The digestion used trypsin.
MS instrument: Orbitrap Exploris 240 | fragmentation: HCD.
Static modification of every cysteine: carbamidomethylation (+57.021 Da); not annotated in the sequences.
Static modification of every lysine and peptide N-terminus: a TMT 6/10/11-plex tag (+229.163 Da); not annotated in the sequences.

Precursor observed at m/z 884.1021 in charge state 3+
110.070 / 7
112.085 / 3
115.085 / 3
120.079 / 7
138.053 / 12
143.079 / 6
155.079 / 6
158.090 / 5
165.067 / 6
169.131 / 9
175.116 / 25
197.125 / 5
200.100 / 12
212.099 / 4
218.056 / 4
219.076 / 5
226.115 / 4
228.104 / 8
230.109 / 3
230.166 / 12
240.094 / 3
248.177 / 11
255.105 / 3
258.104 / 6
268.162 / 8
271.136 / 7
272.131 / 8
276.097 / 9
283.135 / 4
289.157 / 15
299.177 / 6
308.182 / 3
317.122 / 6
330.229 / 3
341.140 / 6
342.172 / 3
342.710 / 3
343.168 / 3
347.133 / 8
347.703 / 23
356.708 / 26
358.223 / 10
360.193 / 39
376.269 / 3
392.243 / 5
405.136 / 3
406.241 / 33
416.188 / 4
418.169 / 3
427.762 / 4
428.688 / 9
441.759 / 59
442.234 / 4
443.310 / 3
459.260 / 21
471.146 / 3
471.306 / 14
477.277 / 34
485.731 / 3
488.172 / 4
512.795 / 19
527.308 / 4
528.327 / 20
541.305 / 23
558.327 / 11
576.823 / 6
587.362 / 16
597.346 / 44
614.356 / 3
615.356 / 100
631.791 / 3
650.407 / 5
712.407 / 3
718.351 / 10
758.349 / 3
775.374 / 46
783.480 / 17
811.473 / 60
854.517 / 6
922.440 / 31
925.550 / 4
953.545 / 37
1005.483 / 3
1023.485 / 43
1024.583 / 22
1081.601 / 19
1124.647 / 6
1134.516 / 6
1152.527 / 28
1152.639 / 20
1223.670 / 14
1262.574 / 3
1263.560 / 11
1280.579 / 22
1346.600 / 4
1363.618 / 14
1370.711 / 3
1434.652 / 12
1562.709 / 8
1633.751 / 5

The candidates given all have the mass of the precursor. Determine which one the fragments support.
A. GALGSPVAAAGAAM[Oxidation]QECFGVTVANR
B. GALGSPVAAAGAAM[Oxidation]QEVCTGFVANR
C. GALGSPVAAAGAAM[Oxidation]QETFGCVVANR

GALGSPVAAAGAAM[Oxidation]QETFGCVVANR, listed as C. Matched ions (b and y): 18 for A, 18 for B and 21 for C.

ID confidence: near certain, 99%
Labelled peaks:
| m/z | ion |
|---|---|
| 112.085 | immonium R-17 |
| 115.085 | int. AA-28 |
| 120.079 | immonium F |
| 143.079 | int. AA |
| 158.090 | y_1-17 |
| 169.131 | int. PV-28 |
| 175.116 | y_1 |
| 197.125 | int. PV |
| 200.100 | int. AAG |
| 218.056 | int. GC |
| 219.076 | int. AM[Oxidation] |
| 230.109 | int. QE-28 |
| 230.166 | intact tag |
| 240.094 | int. QE-18 |
| 258.104 | int. QE |
| 268.162 | int. PVA |
| 271.136 | int. AAAG |
| 272.131 | y_2-17 |
| 276.097 | int. M[Oxidation]Q |
| 289.157 | y_2 |
| 317.122 | int. GCV |
| 330.229 | a_2 |
| 343.168 | y_3-17 |
| 347.133 | int. AM[Oxidation]Q |
| 358.223 | b_2 |
| 360.193 | y_3 |
| 405.136 | int. M[Oxidation]QE |
| 416.188 | int. GCVV |
| 418.169 | int. AAM[Oxidation]Q |
| 442.234 | y_4-17 |
| 443.310 | a_3 |
| 459.260 | y_4 |
| 471.306 | b_3 |
| 528.327 | b_4 |
| 541.305 | y_5-17 |
| 558.327 | y_5 |
| 587.362 | a_5 |
| 597.346 | b_5-18 |
| 615.356 | b_5 |
| 631.791 | y_11-18^2 |
| 712.407 | b_6 |
| 718.351 | y_6 |
| 758.349 | y_7-17 |
| 775.374 | y_7 |
| 783.480 | a_7 |
| 811.473 | b_7 |
| 922.440 | y_8 |
| 925.550 | a_9 |
| 953.545 | b_9 |
| 1005.483 | y_9-18 |
| 1023.485 | y_9 |
| 1024.583 | b_10 |
| 1081.601 | b_11 |
| 1124.647 | a_12 |
| 1134.516 | y_10-18 |
| 1152.527 | y_10 |
| 1152.639 | b_12 |
| 1223.670 | b_13 |
| 1262.574 | y_11-18 |
| 1263.560 | y_11-17 |
| 1280.579 | y_11 |
| 1363.618 | y_12-64 |
| 1370.711 | b_14 |
| 1434.652 | y_13-64 |
| 1562.709 | y_15-64 |
| 1633.751 | y_16-64 |